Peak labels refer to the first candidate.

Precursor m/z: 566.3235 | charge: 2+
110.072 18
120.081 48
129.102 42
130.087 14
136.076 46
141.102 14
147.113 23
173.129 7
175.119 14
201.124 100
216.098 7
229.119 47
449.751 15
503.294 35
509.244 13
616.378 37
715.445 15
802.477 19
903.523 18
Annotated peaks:
175.119  y(1)
503.294  y(4)
616.378  y(5)
715.445  y(6)
802.477  y(7)
903.523  y(8)
229.119  b(2)
201.124  a(2)
Rank 1: DLTSVLSLQR
Conf.: very high
Chemical formula: C48H86N14O17; Intensity explained: 53%; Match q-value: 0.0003; Organism: Equus caballus; Neutral mass: 1130.632 Da

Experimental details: The sample originates from Equus caballus. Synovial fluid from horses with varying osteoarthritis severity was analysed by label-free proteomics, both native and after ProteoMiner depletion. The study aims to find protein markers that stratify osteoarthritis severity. The sample: material: synovial fluid; extract: ProteoMiner depleted. The protease used was trypsin. Spectrometer: Q Exactive.